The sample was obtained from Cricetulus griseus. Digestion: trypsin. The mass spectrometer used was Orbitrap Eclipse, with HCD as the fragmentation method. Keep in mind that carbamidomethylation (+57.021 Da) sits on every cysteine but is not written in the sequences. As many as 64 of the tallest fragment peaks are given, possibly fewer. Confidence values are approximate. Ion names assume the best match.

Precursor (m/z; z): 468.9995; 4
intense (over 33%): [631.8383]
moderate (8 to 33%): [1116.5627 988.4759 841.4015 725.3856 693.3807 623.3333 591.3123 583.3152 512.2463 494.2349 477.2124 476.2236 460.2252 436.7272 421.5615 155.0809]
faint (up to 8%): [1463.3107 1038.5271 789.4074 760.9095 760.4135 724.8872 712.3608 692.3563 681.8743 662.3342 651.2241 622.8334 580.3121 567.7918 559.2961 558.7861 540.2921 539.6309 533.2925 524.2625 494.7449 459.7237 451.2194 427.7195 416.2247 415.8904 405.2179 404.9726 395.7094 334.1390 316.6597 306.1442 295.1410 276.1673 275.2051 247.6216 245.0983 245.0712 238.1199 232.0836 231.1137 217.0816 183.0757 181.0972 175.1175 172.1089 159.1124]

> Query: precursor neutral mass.
The expression (m/z − 1.00728) × 4 evaluates to 1871.969 Da.

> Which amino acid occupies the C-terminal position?
Residue: lysine (K).

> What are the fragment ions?
155.08 (int(GP)), 172.11 (a2), 183.08 (b2-17), 217.08 (int(SE)), 275.21 (y2), 276.17 (y4^2), 404.97 (y14^4), 421.56 (y10^3), 494.23 (b6-18), 512.25 (b6), 539.63 (y14^3), 583.32 (y9^2), 622.83 (y10-18^2), 623.33 (y10-17^2), 631.84 (y10^2), 712.36 (int(PLRSEE)), 724.89 (y12^2), 725.39 (y12^2 M+1), 760.41 (y13^2), 760.91 (y13^2 M+1)

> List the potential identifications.
1. QAGPASVPLRSEEEFKK, 99%